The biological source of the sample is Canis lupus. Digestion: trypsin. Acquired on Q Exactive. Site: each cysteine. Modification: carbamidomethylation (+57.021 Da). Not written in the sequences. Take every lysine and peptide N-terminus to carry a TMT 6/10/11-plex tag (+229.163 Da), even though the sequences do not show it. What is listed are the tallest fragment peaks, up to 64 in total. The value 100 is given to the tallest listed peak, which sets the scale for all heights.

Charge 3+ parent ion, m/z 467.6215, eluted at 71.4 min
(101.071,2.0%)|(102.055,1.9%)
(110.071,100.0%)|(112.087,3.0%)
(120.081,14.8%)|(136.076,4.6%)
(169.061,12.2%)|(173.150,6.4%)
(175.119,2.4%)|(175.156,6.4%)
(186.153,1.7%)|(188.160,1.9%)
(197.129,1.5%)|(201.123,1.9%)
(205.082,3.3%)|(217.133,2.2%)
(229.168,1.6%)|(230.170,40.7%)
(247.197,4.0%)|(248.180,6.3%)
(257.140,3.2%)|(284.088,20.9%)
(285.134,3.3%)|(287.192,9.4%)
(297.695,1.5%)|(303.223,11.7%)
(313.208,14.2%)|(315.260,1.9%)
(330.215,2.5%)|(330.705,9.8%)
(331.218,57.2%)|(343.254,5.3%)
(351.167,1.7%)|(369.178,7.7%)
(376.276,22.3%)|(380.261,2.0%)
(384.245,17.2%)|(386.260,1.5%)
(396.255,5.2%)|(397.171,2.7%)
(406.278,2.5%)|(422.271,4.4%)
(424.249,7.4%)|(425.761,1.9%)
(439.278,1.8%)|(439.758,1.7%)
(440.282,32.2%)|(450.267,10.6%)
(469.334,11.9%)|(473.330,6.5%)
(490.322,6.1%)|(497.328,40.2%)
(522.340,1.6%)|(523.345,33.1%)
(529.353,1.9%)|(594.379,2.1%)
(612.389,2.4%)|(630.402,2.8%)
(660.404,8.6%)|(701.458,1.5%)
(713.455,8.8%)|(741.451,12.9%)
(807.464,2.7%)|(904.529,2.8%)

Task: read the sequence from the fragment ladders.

Neutral precursor mass: 1399.843 Da, from m/z 467.6215 at charge 3+.

y ladder as read from the C-terminus, with water plus a proton (19.018) as the base:
y1 376.276: +357.258 = K(+229.16)
y2 523.345: +147.069 = F
y3 660.404: +137.059 = H
y4 807.464: +147.060 = F
y5 904.529: +97.065 = P
Subtract the last y ion from the whole peptide (MH+): 496.32 = a gap, left open

We read the b series from the N-terminus, starting from a proton (1.007):
b2 384.245: +383.238 = a gap that fits G + P, after taking off the terminal +229.16 (order open)
b3 497.328: +113.083 = L/I
b4 594.379: +97.051 = P
b5 741.451: +147.072 = F
Final b -> MH+ less water: 641.39 = a gap, left open

From these steps alone: [383.238 Da]LPFHFK. Read L as L or I.

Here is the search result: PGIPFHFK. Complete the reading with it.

[TMT6plex]-PG accounts for the 383.238 gap (calc. 383.237).
Calculated mass 1399.838 Da; observed 1399.843 Da.

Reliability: 99%
Matched peaks:
| m/z | ion |
|---|---|
| 376.276 | y1 +K |
| 523.345 | y2 +F |
| 660.404 | y3 +H |
| 330.705 | y3 2+ |
| 807.464 | y4 +F |
| 904.529 | y5 +P |
| 384.245 | b2 +PG |
| 497.328 | b3 +I |
| 594.379 | b4 +P |
| 741.451 | b5 +F |
| 439.758 | b6 2+ +H |
| 469.334 | a3 |
| 713.455 | a5 |
| 257.140 | internal FH-CO |
| 285.134 | internal FH |
| 110.071 | Imm-H |
| 120.081 | Imm-F |
| 230.170 | whole tag |